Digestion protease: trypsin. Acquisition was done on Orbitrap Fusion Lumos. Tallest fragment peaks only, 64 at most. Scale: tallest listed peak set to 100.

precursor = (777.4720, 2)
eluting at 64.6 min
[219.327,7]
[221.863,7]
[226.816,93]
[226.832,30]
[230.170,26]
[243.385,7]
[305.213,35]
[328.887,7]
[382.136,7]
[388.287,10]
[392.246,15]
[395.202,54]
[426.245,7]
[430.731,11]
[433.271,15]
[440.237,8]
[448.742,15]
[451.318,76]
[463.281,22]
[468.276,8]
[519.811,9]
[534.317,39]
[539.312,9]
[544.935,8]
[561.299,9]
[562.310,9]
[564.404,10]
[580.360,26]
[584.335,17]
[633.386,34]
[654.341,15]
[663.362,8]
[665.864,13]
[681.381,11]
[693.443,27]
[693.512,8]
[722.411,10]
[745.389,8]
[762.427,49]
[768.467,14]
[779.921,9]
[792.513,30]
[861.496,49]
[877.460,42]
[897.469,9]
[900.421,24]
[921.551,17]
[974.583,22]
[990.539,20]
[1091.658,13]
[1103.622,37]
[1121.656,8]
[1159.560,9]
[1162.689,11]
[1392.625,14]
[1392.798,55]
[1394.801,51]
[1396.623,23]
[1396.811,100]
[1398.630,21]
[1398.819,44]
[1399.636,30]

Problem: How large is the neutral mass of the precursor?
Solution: M = (m/z − 1.00728) × 2 = 1552.929 Da.

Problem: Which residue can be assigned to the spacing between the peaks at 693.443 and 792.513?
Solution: gap=99.070; residue=valine (V); residue mass=99.068

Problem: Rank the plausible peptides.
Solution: (tmtpro)-SAAVEVLEK(tmtpro) [99%]

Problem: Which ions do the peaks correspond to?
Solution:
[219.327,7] unassigned
[221.863,7] unassigned
[226.816,93] unassigned
[226.832,30] unassigned
[230.170,26] unassigned
[243.385,7] unassigned
[305.213,35] tag ion
[328.887,7] unassigned
[382.136,7] unassigned
[388.287,10] unassigned
[392.246,15] b1
[395.202,54] unassigned
[426.245,7] unassigned
[430.731,11] unassigned
[433.271,15] unassigned
[440.237,8] unassigned
[448.742,15] unassigned
[451.318,76] y1
[463.281,22] b2
[468.276,8] unassigned
[519.811,9] unassigned
[534.317,39] b3
[539.312,9] unassigned
[544.935,8] unassigned
[561.299,9] unassigned
[562.310,9] unassigned
[564.404,10] unassigned
[580.360,26] y2
[584.335,17] unassigned
[633.386,34] b4
[654.341,15] unassigned
[663.362,8] unassigned
[665.864,13] unassigned
[681.381,11] unassigned
[693.443,27] y3
[693.512,8] unassigned
[722.411,10] unassigned
[745.389,8] unassigned
[762.427,49] b5
[768.467,14] p-H2O^2
[779.921,9] unassigned
[792.513,30] y4
[861.496,49] b6
[877.460,42] unassigned
[897.469,9] unassigned
[900.421,24] unassigned
[921.551,17] y5
[974.583,22] b7
[990.539,20] unassigned
[1091.658,13] y7
[1103.622,37] b8
[1121.656,8] unassigned
[1159.560,9] unassigned
[1162.689,11] y8
[1392.625,14] unassigned
[1392.798,55] unassigned
[1394.801,51] unassigned
[1396.623,23] unassigned
[1396.811,100] unassigned
[1398.630,21] unassigned
[1398.819,44] unassigned
[1399.636,30] unassigned

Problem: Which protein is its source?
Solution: HEAT repeat domain-containing protein (Bd2686, Q6MJT2), residues 136 to 144.